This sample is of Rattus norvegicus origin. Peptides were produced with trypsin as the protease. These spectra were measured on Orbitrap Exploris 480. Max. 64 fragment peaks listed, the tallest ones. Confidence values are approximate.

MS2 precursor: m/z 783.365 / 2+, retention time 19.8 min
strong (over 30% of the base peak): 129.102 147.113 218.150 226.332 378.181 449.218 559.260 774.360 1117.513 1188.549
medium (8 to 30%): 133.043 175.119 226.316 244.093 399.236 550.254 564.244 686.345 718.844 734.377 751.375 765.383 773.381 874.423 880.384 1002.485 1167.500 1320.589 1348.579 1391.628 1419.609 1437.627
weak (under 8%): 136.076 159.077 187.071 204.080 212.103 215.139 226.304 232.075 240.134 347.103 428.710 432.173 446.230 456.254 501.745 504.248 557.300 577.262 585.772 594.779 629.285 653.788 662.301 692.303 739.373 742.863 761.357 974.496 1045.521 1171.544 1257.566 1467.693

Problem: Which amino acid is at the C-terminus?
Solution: Lysine [K].

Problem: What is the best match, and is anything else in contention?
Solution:
* ELRGTESTQDAC(+57.02)AK (almost certain, 99%)

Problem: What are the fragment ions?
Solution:
* 129.10 = y1-H2O
* 133.04 = immonium C(cam)
* 147.11 = y1
* 159.08 = internal GT
* 187.07 = internal DA
* 204.08 = internal AC(+57.02)-CO
* 215.14 = a2
* 218.15 = y2
* 232.08 = internal AC(+57.02)
* 244.09 = internal QD
* 347.10 = internal DAC(+57.02)
* 378.18 = y3
* 399.24 = b3
* 428.71 = b8-H2O 2+
* 432.17 = internal STQD
* 449.22 = y4
* 456.25 = b4
* 501.75 = b9 2+
* 550.25 = b10-H2O 2+
* 557.30 = b5
* 559.26 = b10 2+
* 564.24 = y5
* 585.77 = b11-H2O 2+
* 594.78 = b11 2+
* 653.79 = y12-NH3 2+
* 662.30 = y12 2+
* 686.35 = b6
* 692.30 = y6
* 718.84 = y13 2+
* 773.38 = b7
* 774.36 = parent-H2O 2+
* 874.42 = b8
* 880.38 = y8
* 974.50 = a9
* 1002.49 = b9
* 1117.51 = b10
* 1167.50 = y11
* 1188.55 = b11
* 1320.59 = a12
* 1348.58 = b12
* 1391.63 = a13
* 1419.61 = b13

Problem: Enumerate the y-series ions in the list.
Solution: y1, y2, y3, y4, y5, y6, y8, y11, y12 and y13.

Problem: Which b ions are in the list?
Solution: b3, b4, b5, b6, b7, b8, b9, b10, b11, b12 and b13.

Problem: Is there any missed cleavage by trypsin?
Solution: Missed after R3; count 1.